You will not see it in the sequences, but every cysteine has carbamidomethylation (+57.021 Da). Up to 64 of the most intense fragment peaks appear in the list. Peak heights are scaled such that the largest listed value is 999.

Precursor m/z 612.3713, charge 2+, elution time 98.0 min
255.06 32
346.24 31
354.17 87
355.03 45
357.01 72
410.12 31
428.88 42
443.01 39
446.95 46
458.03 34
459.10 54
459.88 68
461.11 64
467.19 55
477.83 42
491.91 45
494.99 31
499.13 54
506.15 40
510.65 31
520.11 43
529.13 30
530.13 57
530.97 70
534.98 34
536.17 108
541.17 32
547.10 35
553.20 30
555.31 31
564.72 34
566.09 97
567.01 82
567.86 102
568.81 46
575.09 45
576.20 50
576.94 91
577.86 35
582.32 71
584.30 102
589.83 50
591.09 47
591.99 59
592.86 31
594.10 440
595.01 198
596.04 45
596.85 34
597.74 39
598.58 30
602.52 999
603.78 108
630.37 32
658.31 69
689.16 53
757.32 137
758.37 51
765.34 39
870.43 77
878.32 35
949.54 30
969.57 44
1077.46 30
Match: [Delta:H(2)C(2)]-IDVIVQALAGAK
ID confidence: fairly confident, 85%
Modified residues: an acetaldehyde adduct on the N-terminus; Theoretical neutral mass: 1222.7285 Da; Share of listed intensity explained: 19%; Source protein: NADH-quinone oxidoreductase subunit G (nuoG, Q8XCX2); Position in protein: 483-494; Organism: Escherichia coli; Observed mass: 1222.728 Da
Fragment assignments: 255.06 [b2]; 346.24 [y4]; 354.17 [b3]; 459.10 [y5]; 467.19 [b4]; 530.13 [y6]; 566.09 [b5]; 658.31 [y7]; 757.32 [y8]; 758.37 [y8 13C]; 765.34 [b7]; 870.43 [y9]; 878.32 [b8]; 949.54 [b9]; 969.57 [y10]; 1077.46 [b11]

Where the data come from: Sample from Escherichia coli. Proteins were proteolysed with trypsin. These are CID spectra. Fragment masses are of low resolution, good to about 0.5 m/z.